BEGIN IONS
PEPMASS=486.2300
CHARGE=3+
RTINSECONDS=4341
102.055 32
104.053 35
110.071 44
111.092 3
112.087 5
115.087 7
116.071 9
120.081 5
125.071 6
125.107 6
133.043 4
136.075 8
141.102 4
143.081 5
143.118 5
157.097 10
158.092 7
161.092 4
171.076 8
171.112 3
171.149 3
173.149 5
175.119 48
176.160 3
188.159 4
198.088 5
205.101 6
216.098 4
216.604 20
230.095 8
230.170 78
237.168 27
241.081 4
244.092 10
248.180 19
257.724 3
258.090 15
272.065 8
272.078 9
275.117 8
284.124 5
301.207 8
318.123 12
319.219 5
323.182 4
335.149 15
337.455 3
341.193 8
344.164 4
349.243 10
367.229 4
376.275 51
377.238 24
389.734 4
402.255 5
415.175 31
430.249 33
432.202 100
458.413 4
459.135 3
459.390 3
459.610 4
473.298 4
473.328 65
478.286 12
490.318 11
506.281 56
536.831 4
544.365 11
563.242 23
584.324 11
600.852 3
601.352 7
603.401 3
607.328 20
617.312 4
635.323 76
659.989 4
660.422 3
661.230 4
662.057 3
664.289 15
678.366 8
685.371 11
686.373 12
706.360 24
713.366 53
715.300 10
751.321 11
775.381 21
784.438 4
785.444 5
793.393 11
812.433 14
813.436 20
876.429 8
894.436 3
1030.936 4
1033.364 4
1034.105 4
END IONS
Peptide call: (tmt)-FEEASTMPC(cam)R, 99%
Modified residues: a TMT 6/10/11-plex tag on the N-terminus and carbamidomethylation on C9 | Monoisotopic mass: 1455.6689 Da | Intensity explained: 53% | Measured neutral mass: 1455.668 Da
Peak annotations: imm E (102.055); imm M (104.053); imm R-17 (112.087); imm F (120.081); imm C(cam) (133.043); y1-17 (158.092); y1 (175.119); y3^2 (216.604); PC(cam)-28 internal (230.095); whole tag (230.170); PC(cam) internal (258.090); y2-17 (318.123); y2 (335.149); a1 (349.243); b1 (377.238); y3-17 (415.175); y3 (432.202); a2 (478.286); b2 (506.281); y4 (563.242); a3 (607.328); b3-18 (617.312); b3 (635.323); y5 (664.289); a4 (678.366); b4 (706.360); y6 (751.321); b5-18 (775.381); b5 (793.393); b6-18 (876.429); b6 (894.436)
Probable second peptide in the scan: (tmt)-AEPGEVVAPK(tmt), 3+, precursor 485.62. Ions: y1 (376.275); b2 (430.249); y2 (473.328); y3 (544.365); b4 (584.324); b5 (713.366); b6 (812.433)

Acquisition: The sample was sourced from Mus musculus. Primary mouse lung fibroblasts were adapted for two weeks to different temperatures and medium osmolarities to study proteome and phosphoproteome adaptation to changes in water potential. Ten samples (five conditions in duplicate) were TMT-labelled, pooled and fractionated. Sample conditions: material: primary lung fibroblasts; tmt channels: control, hypoosmotic, hyperosmotic, low temperature, high temperature (duplicates) mixed in one run. Digestion of the proteins employed trypsin. Peptides were fragmented with HCD and the spectra were recorded on Q Exactive.